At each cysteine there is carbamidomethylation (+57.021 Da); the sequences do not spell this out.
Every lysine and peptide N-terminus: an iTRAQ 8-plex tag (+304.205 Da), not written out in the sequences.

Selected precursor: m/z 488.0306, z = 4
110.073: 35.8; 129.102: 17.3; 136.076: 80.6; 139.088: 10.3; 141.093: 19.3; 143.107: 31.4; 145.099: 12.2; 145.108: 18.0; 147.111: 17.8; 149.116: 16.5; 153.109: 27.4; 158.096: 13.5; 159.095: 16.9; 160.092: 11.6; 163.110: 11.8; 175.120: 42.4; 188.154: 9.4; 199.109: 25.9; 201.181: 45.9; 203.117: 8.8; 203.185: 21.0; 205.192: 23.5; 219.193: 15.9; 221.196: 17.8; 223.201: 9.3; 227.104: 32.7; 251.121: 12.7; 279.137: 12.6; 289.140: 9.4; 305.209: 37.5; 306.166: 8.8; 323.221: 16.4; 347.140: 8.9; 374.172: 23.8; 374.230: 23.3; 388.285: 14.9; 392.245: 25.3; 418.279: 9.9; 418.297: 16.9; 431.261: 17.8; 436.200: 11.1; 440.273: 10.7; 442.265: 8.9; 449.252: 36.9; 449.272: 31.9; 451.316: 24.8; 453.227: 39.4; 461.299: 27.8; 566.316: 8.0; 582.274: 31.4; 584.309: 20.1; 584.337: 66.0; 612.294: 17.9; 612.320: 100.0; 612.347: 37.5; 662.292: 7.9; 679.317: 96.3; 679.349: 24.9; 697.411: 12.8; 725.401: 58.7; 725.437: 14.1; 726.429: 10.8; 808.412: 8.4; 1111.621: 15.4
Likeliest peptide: SGYLLKPEFMR (99%)
Share of listed intensity explained: 44%; Bond coverage: 9 of 10; Protein's organism: Felis catus; Order not fixed by the main ion series: F9-M10
Peak labels: 612.320 (b3), 679.317 (y5), 136.076 (Imm-Y), 584.337 (a3), 725.401 (b4), 175.120 (y1), 453.227 (y3), 305.209 (cleaved tag), 449.272 (b2), 582.274 (y4), 392.245 (b1), 374.172 (int PEF), 431.261 (b2-H2O), 1111.621 (y6), 436.200 (y3-NH3), 662.292 (y5-NH3)

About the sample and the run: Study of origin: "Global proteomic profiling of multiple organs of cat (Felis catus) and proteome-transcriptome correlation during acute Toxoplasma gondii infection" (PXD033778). The sample analysed here came from Felis catus. Recorded for this sample: time: 7 days post-infection. Protease: trypsin. Data acquired on TripleTOF 5600.